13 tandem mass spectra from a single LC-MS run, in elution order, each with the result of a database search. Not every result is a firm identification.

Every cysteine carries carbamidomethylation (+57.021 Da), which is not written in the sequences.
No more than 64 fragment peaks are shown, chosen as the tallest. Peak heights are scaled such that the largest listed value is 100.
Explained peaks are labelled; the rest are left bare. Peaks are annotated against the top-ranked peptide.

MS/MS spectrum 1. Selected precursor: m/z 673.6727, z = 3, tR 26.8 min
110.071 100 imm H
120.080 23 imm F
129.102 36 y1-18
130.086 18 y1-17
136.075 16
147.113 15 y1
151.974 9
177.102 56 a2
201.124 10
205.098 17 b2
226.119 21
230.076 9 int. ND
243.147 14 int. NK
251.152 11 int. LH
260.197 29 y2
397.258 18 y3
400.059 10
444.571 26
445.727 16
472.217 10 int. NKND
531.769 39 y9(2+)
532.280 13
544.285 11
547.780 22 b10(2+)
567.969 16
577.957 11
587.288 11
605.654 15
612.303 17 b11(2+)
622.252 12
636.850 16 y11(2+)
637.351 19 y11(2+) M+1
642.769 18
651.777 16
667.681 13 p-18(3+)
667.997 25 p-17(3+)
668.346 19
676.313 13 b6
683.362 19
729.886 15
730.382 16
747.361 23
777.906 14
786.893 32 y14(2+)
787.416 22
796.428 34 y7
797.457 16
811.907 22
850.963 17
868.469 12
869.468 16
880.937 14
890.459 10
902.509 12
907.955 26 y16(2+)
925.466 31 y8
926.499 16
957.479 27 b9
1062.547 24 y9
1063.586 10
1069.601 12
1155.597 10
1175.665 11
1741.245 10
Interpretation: GFNKNDAPLHEINGDHLK
Certainty: 99%
Measured neutral mass: 2017.996 Da
Order not shown by the fragments: G1-F2, N3-K4, N5-D6, P8-L9, I12-D15

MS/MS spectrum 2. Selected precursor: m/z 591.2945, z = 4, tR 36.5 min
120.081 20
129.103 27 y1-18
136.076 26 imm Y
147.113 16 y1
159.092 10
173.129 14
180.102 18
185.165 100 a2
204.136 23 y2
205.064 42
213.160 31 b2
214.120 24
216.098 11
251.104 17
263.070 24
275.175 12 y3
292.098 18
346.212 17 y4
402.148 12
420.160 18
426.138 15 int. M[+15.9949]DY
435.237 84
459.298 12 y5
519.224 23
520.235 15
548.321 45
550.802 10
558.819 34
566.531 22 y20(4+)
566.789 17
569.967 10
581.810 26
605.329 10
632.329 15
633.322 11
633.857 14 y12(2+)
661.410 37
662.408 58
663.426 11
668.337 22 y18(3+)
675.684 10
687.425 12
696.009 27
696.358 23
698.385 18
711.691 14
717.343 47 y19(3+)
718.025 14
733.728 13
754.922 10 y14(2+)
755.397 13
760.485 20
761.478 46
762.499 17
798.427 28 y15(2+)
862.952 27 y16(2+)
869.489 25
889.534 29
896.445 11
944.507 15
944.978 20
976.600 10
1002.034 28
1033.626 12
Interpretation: VIM[+15.9949]DYESLEKANHEEVLAAGK
Certainty: 90%
Measured neutral mass: 2361.149 Da
Order not shown by the fragments: D4-Y5, L8-E9, K10-V16

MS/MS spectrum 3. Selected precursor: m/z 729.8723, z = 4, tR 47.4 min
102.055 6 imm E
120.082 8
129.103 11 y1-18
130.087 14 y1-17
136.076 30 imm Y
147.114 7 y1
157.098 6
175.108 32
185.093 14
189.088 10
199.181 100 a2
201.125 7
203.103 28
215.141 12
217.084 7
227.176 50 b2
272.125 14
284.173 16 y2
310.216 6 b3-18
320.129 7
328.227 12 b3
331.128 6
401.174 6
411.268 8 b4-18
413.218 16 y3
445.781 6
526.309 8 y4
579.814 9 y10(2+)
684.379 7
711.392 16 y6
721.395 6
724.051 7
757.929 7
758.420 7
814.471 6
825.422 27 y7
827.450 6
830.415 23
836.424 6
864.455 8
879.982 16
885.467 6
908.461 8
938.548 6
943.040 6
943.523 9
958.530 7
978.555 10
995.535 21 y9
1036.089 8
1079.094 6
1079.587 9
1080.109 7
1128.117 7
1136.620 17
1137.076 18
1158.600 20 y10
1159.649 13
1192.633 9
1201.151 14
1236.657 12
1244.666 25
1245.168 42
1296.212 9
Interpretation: ILTTSEDSNAQEIKDIYGLNGQIEHK
Certainty: 90%
Measured neutral mass: 2915.460 Da
Order not shown by the fragments: T4-I16, G18-L19, G21-Q22

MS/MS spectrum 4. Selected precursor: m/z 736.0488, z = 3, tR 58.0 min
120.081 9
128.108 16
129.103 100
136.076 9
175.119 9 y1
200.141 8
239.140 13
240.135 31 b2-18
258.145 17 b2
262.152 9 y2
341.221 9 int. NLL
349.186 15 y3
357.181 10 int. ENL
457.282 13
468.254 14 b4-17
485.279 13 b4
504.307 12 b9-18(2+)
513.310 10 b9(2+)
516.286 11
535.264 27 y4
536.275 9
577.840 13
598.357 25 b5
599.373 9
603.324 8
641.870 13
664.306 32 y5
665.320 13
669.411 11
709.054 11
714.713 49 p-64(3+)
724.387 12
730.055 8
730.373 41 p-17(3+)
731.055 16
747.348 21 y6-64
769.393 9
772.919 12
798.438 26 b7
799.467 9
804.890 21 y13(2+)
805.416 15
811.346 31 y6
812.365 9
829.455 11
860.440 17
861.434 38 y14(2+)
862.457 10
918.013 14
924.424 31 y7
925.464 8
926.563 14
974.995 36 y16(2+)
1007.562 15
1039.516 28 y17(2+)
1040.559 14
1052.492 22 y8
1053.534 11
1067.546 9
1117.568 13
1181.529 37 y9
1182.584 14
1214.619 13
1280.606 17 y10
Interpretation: KENLLAEKVEQLM[+15.9949]EWSSR
Certainty: 99%
Measured neutral mass: 2205.125 Da
Order not shown by the fragments: N3-L4, A6-E7

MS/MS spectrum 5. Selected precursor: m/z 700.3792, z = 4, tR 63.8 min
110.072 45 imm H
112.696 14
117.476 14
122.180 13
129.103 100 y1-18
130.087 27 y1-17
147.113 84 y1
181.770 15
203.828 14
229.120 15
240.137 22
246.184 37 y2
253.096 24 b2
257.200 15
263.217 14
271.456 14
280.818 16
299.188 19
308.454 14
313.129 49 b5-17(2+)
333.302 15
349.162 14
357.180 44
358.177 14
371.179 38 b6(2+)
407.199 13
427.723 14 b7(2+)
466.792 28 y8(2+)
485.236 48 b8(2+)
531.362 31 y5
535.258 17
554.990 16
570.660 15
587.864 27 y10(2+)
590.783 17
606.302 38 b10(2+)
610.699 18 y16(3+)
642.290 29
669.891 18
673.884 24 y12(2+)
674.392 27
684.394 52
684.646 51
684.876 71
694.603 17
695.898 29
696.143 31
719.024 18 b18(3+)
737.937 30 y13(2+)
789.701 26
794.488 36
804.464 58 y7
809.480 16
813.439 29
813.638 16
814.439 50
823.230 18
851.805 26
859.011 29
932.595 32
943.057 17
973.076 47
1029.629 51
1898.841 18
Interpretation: HDM[+15.9949]NKVLDLELKGDIEKCLTAIVK
Certainty: 90%
Measured neutral mass: 2797.488 Da
Order not shown by the fragments: H1-D2, M3-V6, L9-E10, G13-D14, I15-E16, T20-I22

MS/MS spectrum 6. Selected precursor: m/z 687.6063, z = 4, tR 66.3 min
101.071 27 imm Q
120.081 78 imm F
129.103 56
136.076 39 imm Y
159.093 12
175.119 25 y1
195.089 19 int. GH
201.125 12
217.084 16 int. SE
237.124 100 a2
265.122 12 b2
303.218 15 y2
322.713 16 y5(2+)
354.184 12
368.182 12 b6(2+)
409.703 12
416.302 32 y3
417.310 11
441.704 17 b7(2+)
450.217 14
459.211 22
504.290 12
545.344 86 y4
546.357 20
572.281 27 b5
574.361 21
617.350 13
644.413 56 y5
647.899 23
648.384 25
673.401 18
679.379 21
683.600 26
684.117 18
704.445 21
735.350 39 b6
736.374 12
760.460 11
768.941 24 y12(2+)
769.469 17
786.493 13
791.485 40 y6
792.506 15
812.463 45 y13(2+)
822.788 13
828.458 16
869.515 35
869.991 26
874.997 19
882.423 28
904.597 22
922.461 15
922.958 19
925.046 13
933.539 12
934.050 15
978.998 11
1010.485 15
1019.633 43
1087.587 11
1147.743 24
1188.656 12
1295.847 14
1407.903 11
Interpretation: TYGHLYM[+15.9949]QNSELFKDLFVELKR
Certainty: 99%
Measured neutral mass: 2746.396 Da
Order not shown by the fragments: T1-Y2, G3-L5, Q8-N9, E11-L16

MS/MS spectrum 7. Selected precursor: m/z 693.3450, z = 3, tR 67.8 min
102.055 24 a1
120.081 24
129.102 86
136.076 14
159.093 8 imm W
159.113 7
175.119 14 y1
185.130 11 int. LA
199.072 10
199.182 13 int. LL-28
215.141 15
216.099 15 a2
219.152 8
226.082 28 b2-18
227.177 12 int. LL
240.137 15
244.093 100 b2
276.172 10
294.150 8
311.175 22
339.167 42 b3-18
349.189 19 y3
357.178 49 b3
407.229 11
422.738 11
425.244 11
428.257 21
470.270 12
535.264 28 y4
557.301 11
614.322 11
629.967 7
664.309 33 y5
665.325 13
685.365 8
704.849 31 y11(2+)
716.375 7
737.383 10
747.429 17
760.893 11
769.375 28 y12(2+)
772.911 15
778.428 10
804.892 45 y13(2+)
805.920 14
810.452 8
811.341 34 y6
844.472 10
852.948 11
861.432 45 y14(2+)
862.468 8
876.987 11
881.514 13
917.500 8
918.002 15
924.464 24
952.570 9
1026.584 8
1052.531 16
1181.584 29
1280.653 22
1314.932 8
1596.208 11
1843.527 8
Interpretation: ENLLAEKVEQLM[+15.9949]EWSSR
Certainty: 99%
Measured neutral mass: 2077.013 Da
Order not shown by the fragments: E1-N2, K7-L11

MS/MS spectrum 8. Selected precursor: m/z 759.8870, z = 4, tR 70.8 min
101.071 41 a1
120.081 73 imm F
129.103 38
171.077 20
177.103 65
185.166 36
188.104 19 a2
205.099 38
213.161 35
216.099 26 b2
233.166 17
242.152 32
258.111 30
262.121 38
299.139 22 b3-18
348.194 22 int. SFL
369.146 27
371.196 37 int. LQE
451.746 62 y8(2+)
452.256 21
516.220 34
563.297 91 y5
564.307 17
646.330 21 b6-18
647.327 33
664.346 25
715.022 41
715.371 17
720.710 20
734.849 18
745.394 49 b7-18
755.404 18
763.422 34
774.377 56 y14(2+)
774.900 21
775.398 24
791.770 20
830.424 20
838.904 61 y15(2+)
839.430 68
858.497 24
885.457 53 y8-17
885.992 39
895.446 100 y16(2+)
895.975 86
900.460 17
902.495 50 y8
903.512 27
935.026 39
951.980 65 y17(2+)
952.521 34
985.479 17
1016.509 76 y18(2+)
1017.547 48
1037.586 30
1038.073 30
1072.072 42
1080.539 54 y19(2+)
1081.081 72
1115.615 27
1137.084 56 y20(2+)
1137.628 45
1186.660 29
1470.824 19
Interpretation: QSTSFLVLQEILESEEKGDPNKPSGFR as its M+1 isotope
Certainty: 90%
Measured neutral mass: 3035.519 Da (M+1 peak)
Order not shown by the fragments: Q1-S2, T3-V7, S14-D19, P20-K22, P23-R27

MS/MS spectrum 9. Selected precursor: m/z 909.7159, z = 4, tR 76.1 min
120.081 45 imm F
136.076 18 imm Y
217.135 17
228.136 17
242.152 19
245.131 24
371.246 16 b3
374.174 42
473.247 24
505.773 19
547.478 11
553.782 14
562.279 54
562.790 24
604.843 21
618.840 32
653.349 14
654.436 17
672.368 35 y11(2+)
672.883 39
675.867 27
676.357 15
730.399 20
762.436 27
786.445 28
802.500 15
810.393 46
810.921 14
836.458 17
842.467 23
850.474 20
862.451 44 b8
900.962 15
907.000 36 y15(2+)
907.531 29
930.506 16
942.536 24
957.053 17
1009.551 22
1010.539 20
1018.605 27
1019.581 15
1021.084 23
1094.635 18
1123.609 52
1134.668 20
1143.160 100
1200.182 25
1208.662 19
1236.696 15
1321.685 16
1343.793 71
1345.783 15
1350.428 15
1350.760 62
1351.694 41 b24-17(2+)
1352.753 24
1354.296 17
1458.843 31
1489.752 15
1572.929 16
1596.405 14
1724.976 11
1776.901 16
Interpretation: LTRPGSSYFNLN[+0.9840]PFEVLQIDPEVTDEEIKKR
Certainty: 40%
Alternative assignments: LTRPGSSYFNLNPFEVLQIDPEVTDEEIKKR as its M+1 isotope, probability 15%
Measured neutral mass: 3634.834 Da

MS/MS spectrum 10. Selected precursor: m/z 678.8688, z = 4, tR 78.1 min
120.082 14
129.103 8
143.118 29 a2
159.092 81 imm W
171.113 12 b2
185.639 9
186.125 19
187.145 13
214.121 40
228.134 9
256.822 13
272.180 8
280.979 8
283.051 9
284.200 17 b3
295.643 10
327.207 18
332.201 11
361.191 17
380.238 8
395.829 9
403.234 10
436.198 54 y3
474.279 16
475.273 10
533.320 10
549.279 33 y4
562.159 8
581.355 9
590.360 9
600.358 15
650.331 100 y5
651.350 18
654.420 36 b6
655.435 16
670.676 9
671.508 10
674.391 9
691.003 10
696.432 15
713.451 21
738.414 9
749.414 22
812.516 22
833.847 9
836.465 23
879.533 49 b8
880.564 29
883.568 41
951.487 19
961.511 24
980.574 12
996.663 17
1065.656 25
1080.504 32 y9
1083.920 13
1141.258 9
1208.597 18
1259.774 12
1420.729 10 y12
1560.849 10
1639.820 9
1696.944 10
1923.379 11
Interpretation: AVLKLEPQWINVLQEDSVTLTCR
Certainty: 90%
Measured neutral mass: 2711.446 Da
Order not shown by the fragments: A1-V2, K4-E6, P7-Q8, W9-N11, V12-Q14, E15-V18, T21-R23

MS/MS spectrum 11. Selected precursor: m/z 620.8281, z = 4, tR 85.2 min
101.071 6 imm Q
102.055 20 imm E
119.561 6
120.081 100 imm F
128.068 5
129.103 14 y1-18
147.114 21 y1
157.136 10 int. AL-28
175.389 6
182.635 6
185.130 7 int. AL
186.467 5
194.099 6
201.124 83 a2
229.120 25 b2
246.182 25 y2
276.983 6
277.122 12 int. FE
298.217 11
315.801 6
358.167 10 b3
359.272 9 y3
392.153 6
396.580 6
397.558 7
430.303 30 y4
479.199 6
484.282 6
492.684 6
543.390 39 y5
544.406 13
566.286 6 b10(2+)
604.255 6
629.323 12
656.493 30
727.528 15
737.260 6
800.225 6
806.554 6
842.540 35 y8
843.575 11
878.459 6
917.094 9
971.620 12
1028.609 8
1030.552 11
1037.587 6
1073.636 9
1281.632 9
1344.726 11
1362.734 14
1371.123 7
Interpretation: DIEQSIKSETSGSFEDALLAIVK
Certainty: 90%
Measured neutral mass: 2479.283 Da
Order not shown by the fragments: D1-I2, Q4-T10, S11-E15, D16-L18

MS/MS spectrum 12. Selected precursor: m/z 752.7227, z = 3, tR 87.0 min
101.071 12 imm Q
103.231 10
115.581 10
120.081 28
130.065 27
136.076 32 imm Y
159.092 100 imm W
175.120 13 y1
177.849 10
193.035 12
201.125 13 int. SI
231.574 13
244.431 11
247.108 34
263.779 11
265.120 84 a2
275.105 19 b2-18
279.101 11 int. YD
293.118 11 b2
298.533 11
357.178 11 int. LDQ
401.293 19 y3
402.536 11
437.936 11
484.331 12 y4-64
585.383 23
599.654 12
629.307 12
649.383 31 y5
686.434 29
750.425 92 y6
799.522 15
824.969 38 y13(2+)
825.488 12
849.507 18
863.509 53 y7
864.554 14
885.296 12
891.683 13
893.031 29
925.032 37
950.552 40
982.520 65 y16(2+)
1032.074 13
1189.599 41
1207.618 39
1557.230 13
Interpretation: EYDSISRLDQWLTTM[+15.9949]LLR
Certainty: 90%
Measured neutral mass: 2255.146 Da
Order not shown by the fragments: E1-Y2, D3-I5, S6-W11, T14-M15

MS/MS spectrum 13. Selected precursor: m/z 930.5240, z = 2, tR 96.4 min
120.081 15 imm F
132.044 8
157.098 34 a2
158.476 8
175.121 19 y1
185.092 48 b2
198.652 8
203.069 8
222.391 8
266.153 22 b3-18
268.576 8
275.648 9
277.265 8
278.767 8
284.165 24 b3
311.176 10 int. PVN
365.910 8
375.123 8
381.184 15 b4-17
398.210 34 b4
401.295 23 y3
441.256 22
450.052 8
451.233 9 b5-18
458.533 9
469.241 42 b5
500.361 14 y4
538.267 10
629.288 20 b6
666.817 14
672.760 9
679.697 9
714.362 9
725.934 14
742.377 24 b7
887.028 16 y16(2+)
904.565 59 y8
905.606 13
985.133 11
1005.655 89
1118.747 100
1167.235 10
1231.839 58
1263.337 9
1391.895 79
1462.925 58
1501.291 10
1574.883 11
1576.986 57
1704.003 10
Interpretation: SPVNACLLTGSLFVLLR
Certainty: 90%
Measured neutral mass: 1859.033 Da
Order not shown by the fragments: L8-T9, G10-F13

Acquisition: The sample comes from Homo sapiens. Digested with trypsin. The spectra were recorded with HCD fragmentation.